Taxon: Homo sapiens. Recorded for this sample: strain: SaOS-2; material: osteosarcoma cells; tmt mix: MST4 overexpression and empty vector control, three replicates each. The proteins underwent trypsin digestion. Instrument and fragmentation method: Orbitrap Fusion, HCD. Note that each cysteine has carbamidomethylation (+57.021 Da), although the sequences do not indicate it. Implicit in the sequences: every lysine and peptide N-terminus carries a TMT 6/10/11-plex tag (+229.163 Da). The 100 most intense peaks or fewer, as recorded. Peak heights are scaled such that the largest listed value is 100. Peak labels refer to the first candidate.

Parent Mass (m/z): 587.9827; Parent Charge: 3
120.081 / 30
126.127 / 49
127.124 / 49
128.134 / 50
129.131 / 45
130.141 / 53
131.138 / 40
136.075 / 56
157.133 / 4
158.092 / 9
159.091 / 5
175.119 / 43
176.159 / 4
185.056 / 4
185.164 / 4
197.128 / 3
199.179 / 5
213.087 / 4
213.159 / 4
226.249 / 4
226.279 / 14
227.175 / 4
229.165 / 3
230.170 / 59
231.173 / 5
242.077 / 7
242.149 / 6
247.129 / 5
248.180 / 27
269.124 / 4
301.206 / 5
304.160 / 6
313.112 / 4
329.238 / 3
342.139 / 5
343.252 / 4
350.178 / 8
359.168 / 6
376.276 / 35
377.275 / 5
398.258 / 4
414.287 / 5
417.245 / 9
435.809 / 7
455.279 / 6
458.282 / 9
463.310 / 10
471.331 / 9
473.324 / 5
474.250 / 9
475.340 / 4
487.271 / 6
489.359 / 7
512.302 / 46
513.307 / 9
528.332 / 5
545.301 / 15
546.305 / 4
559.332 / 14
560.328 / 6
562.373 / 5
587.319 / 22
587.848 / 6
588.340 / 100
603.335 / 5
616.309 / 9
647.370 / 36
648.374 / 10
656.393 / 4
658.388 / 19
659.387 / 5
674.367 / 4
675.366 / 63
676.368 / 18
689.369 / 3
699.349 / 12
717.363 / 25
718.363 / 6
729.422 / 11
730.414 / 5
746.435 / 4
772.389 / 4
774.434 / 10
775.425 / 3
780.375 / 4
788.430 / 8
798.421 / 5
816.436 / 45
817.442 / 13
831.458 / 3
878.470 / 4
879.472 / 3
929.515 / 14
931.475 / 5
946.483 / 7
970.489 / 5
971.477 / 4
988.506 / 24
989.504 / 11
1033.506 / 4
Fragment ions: 175.119 y_1; 304.160 y_2; 417.245 y_3; 545.301 y_4; 658.388 y_5; 729.422 y_6; 931.475 y_8; 988.506 y_9; 398.258 b_2; 455.279 b_3; 512.302 b_4; 675.366 b_5; 774.434 b_6; 831.458 b_7; 946.483 b_8; 1033.506 b_9; 158.092 y_1-NH3; 970.489 y_9-H2O; 971.477 y_9-NH3; 647.370 a_5; 746.435 a_6; 136.075 immonium Y; 230.170 whole tag; 126.127 tag reporter; 127.124 tag reporter; 128.134 tag reporter; 129.131 tag reporter; 130.141 tag reporter; 131.138 tag reporter; 231.173 whole tag isotope; 513.307 b_4 isotope; 546.305 y_4 isotope; 648.374 a_5 isotope; 659.387 y_5 isotope; 676.368 b_5 isotope; 989.504 y_9 isotope
Top hit: PAGGYVGDSALQLER
Certainty: high
Modified residues: only the fixed ones | Molecular formula: C74[13C]4H125N20[15N]O25 | Calculated mass: 1760.9260 Da | Precursor mass error: +0.2 ppm | Explained intensity: 56% | Source protein: Tubulin beta-6 chain (TUBB6, Q9BUF5) | Position in protein: 32-46 | Precursor neutral mass: 1760.926 Da | Peptide ends: one end was not made by the enzyme | Order not fixed by the main ion series: P1-A2